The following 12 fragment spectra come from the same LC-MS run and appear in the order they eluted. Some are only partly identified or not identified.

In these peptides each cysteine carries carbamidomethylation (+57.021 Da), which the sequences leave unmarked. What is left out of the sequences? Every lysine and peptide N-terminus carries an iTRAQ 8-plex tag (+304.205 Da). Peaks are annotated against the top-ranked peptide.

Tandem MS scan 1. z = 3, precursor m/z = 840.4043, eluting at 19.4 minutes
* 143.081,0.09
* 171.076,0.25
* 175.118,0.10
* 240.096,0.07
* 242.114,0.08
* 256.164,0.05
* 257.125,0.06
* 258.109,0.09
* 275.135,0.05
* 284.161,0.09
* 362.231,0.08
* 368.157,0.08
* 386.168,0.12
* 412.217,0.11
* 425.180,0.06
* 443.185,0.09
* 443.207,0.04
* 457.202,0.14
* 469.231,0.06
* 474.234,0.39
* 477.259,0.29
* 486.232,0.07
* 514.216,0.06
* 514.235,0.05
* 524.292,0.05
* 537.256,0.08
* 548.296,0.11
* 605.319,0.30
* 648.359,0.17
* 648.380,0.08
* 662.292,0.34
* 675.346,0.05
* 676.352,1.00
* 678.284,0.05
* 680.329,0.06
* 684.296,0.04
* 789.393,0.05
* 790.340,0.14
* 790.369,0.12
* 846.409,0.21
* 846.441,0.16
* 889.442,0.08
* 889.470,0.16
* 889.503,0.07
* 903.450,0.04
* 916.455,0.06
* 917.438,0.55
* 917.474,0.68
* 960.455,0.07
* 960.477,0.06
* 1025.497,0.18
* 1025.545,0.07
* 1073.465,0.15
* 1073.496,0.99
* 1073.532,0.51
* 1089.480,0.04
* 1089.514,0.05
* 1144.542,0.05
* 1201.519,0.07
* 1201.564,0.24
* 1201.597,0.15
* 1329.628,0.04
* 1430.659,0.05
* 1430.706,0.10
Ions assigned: no assignments
Ranking: no reliable match

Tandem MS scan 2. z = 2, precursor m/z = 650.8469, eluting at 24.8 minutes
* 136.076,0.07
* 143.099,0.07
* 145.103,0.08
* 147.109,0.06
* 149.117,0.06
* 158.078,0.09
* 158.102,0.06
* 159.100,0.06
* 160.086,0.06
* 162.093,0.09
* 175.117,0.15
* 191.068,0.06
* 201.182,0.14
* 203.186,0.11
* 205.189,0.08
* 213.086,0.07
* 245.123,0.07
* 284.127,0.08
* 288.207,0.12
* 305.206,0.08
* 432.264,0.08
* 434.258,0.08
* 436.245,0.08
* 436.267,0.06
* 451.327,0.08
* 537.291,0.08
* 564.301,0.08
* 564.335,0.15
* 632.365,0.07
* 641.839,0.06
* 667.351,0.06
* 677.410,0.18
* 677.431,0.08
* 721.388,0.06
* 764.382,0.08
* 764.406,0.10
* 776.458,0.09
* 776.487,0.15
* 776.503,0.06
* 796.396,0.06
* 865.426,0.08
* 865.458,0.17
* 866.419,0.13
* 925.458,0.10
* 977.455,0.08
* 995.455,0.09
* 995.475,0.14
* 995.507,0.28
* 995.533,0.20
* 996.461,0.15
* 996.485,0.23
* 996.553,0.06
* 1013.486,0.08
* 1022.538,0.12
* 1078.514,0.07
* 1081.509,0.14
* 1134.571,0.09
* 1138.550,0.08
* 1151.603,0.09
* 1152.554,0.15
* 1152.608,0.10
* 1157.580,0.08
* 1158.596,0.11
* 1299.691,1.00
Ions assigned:
136.076: imm(Y)
175.117: y1
288.207: y2
305.206: intact tag
436.245: b1
537.291: b2
641.839: p-H2O^2
667.351: y5
721.388: b4
764.382: y6
865.426: y7
866.419: b5-H2O
995.475: b6-H2O
1013.486: b6
Ranking:
- MTPSYEIR (fairly confident, 90%)
Formula: C50[13C]7H93N14[15N]O17S
Precursor mass error: -0.6 ppm
Cleavages seen: 6 of 7

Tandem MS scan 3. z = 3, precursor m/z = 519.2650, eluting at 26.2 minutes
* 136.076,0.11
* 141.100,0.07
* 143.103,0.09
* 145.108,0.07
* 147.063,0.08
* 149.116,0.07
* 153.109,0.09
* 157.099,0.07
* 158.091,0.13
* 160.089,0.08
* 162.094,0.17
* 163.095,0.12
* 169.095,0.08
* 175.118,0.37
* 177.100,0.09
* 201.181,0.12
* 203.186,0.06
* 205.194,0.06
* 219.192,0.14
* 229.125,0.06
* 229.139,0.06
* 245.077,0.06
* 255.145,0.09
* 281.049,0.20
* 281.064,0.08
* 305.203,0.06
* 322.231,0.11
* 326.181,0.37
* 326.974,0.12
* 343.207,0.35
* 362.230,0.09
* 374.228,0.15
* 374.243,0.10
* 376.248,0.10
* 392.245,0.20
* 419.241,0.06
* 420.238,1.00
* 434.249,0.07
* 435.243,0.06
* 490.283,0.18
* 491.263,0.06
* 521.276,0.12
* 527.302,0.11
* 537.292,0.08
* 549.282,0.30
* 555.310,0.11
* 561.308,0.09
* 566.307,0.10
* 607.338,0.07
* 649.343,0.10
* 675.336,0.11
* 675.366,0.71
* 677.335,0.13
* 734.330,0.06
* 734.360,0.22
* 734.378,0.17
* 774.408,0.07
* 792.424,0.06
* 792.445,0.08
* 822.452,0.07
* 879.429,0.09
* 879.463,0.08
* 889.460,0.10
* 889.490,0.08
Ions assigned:
141.100: PA-CO internal
158.091: y1-NH3
169.095: PA internal
175.118: y1
229.125: y2-NH3
326.181: y3-NH3
343.207: y3
392.245: a1
420.238: b1
490.283: y4
549.282: b2
561.308: y5
649.343: a3
675.366: y7
677.335: b3
734.360: b4
879.463: y9
Ranking:
- DEQGFGGAFPAR (confident, 99%)
Formula: C62[13C]7H102N19[15N]O21
Precursor mass error: -0.1 ppm
Cleavages seen: 9 of 11

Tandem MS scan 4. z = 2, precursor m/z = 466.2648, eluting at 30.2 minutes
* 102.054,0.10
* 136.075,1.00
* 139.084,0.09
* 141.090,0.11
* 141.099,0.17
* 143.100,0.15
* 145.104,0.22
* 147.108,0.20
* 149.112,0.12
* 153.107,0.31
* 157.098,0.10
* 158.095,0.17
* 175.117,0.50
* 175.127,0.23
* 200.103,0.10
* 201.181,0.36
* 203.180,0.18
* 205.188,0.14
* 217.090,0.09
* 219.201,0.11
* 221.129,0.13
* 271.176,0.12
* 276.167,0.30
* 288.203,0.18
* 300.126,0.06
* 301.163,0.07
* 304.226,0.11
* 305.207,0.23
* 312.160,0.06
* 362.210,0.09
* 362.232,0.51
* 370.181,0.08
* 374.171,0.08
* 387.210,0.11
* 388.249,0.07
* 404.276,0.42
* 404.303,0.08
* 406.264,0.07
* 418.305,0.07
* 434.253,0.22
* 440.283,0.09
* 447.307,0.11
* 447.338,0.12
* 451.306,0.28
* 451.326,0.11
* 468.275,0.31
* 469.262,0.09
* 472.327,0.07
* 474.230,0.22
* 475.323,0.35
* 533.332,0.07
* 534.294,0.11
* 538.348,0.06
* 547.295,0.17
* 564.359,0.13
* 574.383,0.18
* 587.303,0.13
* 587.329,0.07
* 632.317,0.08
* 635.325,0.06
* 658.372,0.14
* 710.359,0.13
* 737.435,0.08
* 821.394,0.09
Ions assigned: no assignments
Ranking: none found

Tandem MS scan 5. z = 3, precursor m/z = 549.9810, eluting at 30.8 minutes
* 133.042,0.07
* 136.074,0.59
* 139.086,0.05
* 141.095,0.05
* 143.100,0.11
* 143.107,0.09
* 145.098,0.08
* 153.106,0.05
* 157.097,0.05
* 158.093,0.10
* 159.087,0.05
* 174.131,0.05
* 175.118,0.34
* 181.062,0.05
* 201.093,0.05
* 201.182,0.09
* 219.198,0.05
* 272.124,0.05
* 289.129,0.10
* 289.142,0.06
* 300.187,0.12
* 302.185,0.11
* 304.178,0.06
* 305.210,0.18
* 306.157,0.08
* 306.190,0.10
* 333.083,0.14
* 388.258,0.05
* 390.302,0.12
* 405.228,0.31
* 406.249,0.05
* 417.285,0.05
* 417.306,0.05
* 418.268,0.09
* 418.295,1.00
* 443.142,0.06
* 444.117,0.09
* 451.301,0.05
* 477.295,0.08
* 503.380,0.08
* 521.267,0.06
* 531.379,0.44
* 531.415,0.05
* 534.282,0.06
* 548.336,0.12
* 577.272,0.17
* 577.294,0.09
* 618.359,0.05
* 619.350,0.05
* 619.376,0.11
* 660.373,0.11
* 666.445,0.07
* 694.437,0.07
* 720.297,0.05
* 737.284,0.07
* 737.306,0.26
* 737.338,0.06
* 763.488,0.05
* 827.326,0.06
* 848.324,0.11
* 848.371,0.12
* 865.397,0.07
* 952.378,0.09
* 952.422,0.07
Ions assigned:
158.093: y1-NH3
175.118: y1
477.295: b2
548.336: b3
619.376: b4
660.373: y6
Ranking:
- TAAAVAAQSGILDR (fairly confident, 90%)
Formula: C63[13C]7H122N21[15N]O23
Precursor mass error: -2.8 ppm
Cleavages seen: 5 of 13

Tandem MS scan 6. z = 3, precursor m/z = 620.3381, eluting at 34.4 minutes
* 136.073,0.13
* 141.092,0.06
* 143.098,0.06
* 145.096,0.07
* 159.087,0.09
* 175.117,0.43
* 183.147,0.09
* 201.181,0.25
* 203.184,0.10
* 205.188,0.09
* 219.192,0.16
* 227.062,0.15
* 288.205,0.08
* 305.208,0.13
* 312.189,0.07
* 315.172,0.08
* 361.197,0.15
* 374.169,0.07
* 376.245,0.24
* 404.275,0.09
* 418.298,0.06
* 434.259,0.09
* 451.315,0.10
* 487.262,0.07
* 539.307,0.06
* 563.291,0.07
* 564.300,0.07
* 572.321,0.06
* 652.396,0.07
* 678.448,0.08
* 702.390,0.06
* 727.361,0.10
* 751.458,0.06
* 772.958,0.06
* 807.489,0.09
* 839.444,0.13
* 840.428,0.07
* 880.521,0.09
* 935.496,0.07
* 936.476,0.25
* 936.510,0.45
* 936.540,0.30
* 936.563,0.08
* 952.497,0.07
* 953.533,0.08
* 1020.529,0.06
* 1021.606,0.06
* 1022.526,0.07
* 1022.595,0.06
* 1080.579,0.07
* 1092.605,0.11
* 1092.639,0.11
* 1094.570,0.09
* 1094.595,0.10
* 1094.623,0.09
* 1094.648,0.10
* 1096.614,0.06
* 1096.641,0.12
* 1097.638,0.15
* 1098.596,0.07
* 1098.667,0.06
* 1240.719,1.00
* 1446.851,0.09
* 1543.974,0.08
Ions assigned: no assignments
Ranking: unidentified

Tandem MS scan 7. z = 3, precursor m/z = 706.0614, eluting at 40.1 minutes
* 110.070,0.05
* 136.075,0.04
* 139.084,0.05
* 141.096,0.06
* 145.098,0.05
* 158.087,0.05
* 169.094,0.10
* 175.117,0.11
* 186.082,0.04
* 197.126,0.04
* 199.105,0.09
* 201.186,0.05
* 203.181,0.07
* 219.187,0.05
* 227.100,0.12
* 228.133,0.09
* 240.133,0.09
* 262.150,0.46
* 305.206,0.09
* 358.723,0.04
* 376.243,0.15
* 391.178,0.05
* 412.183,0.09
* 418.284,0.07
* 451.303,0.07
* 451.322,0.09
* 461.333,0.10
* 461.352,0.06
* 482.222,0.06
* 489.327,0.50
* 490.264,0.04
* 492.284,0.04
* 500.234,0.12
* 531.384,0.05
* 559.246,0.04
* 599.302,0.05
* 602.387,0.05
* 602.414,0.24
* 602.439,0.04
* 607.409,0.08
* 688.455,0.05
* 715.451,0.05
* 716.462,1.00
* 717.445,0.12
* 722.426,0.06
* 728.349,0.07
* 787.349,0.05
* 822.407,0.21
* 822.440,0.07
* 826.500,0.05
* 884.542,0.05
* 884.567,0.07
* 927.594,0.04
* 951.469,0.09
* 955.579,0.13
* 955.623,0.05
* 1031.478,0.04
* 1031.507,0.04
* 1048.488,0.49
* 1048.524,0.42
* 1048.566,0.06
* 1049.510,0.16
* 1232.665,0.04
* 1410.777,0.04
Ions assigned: no assignments
Ranking: no confident match

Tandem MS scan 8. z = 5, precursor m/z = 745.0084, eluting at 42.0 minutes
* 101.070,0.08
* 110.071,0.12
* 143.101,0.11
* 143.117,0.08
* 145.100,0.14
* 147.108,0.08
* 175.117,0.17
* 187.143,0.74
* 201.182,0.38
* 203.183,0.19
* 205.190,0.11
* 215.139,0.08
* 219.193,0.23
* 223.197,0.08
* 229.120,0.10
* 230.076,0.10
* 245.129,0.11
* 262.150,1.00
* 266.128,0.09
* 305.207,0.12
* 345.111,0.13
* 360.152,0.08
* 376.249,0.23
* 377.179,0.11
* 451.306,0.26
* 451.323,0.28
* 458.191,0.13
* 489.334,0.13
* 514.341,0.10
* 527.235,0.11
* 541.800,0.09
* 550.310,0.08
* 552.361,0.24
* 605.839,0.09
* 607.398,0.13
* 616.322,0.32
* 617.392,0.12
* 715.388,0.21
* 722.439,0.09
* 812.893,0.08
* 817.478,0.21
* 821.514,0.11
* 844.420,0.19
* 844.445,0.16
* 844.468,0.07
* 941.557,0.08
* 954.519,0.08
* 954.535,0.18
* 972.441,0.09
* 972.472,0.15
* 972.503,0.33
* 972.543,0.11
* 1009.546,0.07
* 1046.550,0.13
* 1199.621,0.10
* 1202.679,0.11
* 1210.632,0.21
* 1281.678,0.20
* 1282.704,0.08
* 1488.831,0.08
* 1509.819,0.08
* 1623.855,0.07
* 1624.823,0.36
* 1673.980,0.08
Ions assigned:
101.070: imm(Q)
110.071: imm(H)
376.249: b1
451.323: y1
458.191: QAEE internal
489.334: b2
541.800: b7^2
552.361: y2
605.839: b8^2
617.392: b3
817.478: b5
954.535: b6
1210.632: b8
1281.678: b9
1509.819: b11
1624.823: b12
Ranking:
- ALQEAHQQALDDLQAEEDKVNTLTK (confident, 99%)
Formula: C139[13C]21H266N43[15N]3O54
Precursor mass error: -1.1 ppm
Cleavages seen: 12 of 24

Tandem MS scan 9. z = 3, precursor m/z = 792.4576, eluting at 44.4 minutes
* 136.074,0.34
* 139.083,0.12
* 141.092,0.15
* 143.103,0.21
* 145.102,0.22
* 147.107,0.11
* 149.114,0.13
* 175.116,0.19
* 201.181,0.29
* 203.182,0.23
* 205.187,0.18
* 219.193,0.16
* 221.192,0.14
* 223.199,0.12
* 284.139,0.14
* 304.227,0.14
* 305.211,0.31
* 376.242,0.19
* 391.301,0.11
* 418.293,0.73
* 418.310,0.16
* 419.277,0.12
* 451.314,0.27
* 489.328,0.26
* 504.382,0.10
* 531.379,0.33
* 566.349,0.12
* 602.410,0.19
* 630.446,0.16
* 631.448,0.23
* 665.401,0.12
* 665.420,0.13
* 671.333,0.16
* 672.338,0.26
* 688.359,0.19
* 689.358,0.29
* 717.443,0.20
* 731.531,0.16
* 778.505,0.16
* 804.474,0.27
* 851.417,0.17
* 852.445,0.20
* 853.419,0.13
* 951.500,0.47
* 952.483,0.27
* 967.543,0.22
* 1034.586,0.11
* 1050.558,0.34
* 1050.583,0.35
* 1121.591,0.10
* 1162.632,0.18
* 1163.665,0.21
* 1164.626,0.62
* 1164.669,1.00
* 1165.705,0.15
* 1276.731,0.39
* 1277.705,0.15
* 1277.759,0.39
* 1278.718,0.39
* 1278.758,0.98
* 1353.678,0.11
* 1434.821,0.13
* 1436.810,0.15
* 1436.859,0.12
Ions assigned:
136.074: imm(Y)
305.211: intact tag
451.314: y1
489.328: b2
566.349: y2
602.410: b3
665.420: y3
717.443: b4
778.505: y4
1034.586: b7
1121.591: b8
1353.678: b10-H2O
Ranking:
- AIIDTTDSYSLLIVDK (fairly confident, 90%)
Formula: C93[13C]14H179N23[15N]2O34
Precursor mass error: +2.2 ppm
Cleavages seen: 9 of 15

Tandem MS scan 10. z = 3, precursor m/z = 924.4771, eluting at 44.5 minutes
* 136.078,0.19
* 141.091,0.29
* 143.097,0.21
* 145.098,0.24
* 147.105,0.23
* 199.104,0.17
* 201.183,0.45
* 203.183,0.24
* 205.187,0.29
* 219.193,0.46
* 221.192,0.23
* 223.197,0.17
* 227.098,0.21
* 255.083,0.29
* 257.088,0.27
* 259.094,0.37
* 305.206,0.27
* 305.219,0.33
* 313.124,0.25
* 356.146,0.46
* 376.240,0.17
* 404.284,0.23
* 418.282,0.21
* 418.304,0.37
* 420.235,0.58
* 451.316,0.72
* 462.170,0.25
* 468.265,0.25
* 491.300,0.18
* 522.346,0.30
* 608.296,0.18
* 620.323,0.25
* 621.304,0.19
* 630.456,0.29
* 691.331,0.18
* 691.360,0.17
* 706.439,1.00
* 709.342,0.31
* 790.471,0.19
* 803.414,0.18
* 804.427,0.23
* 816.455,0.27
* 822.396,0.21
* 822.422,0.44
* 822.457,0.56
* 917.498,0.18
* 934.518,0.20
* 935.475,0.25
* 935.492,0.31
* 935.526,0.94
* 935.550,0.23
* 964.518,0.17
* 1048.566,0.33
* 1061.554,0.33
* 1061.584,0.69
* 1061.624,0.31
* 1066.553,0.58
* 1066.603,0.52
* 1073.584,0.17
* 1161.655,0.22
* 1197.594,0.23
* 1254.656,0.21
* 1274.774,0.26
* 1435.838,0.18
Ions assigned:
356.146: PEE internal
451.316: y1
522.346: y2
691.331: b4-NH3
706.439: y4
804.427: b5-NH3
917.498: b6-NH3
934.518: b6
964.518: y6
1048.566: b7-NH3
1061.584: y7
Ranking:
- NGMTLLMMGSADALPEEPSAK (fairly confident, 90%)
Formula: C104[13C]14H199N29[15N]2O38S3
Precursor mass error: -2.5 ppm
Cleavages seen: 6 of 20

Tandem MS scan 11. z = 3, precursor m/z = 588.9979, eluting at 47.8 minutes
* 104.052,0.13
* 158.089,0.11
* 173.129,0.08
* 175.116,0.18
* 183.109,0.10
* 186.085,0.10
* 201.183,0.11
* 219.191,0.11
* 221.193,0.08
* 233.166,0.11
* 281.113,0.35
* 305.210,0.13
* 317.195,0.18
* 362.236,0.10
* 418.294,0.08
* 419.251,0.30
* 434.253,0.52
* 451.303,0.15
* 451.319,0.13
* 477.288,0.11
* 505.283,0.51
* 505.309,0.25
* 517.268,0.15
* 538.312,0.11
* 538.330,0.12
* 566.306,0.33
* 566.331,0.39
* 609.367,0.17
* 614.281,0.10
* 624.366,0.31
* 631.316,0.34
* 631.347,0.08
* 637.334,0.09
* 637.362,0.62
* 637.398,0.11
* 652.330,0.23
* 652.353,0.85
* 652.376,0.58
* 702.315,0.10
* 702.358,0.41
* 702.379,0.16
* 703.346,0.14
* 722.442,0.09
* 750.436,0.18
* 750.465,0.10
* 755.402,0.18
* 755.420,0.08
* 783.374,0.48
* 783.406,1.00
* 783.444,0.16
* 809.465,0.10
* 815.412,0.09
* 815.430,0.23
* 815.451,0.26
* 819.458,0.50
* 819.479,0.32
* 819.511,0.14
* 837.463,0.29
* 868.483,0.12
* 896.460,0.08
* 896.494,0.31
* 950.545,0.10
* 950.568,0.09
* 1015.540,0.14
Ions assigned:
158.089: y1-NH3
175.116: y1
305.210: intact tag
317.195: y3
362.236: b1
419.251: b2
517.268: y5
538.330: a3
566.331: b3
614.281: y6-NH3
631.316: y6
637.362: b4
702.358: y7
702.379: y14^2
722.442: a5
750.436: b5
815.430: y8
819.458: b6-H2O
837.463: b6
950.568: b7
1015.540: y10
Ranking:
- GGFALSLLANAEAAR (confident, 99%)
Formula: C71[13C]7H129N22[15N]O23
Precursor mass error: -6.7 ppm
Cleavages seen: 12 of 14

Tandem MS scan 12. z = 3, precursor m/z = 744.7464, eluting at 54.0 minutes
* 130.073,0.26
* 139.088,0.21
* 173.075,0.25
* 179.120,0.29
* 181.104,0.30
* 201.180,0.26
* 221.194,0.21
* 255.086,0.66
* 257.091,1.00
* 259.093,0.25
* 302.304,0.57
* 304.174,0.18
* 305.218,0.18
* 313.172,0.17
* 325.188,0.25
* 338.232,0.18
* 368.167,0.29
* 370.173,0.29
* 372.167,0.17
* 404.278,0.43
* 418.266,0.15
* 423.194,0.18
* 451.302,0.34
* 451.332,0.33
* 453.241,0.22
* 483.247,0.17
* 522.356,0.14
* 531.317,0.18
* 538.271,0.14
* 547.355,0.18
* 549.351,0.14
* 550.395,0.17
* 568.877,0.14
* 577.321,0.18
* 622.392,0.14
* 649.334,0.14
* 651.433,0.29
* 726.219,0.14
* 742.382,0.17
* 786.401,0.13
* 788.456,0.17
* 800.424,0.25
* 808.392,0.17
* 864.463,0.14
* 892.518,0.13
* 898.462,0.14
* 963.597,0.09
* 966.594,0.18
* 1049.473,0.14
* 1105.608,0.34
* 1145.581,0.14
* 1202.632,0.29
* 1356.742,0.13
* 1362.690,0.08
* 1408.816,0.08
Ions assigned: no assignments
Ranking: none found

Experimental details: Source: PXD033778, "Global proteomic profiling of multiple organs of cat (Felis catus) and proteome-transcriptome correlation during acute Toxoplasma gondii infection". The sample comes from Felis catus. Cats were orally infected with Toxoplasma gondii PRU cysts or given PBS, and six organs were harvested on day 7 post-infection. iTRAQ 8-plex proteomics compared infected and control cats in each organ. The peptides result from digestion with trypsin. Mass spectrometer used: TripleTOF 5600.